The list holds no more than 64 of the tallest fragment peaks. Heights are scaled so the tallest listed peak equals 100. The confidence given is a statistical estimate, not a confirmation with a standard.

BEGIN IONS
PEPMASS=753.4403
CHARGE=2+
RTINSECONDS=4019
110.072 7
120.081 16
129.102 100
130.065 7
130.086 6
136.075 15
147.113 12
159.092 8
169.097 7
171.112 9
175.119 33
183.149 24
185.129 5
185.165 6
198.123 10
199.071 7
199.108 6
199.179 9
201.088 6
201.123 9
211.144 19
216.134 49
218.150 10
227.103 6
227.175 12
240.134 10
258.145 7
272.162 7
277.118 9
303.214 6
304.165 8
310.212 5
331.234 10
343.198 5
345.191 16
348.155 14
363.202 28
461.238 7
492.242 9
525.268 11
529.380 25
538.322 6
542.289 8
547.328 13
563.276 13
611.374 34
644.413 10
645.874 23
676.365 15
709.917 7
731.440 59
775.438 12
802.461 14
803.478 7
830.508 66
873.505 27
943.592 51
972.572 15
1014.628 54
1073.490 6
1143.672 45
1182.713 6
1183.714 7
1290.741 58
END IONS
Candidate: SKFEALVSDLIKR 0.99
PTMs: none | Elemental formula: C68H116N18O20 | Monoisotopic mass: 1504.8613 Da | Intensity explained: 59% | Order not fixed by the main ion series: none
Assigned peaks:
  120.081 imm(F)
  175.119 y1
  185.129 int. AL
  198.123 b2-H2O
  199.108 b2-NH3
  199.179 int. LI-CO
  201.088 int. EA
  216.134 b2
  227.175 int. LI
  277.118 int. FE
  303.214 y2
  345.191 b3-H2O
  348.155 int. FEA
  363.202 b3
  461.238 int. FEAL
  492.242 b4
  529.380 y4
  563.276 b5
  644.413 y5
  645.874 y11^2+
  676.365 b6
  709.917 y12^2+
  731.440 y6
  775.438 b7
  830.508 y7
  943.592 y8
  1014.628 y9
  1143.672 y10
  1290.741 y11
Probable co-eluting peptide: VSAVNAEGESEPLVAEQTIIAK [z=3] - y1 147.113, y2 218.150, b3 258.145, y3 331.234, b6 542.289, y7 802.461, y8 873.505, y9 972.572, y11 1182.713

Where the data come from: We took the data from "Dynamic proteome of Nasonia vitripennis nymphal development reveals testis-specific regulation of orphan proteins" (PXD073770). The sample was prepared from Nasonia vitripennis. Protein cleavage by trypsin. Analysis was carried out on Q Exactive HF.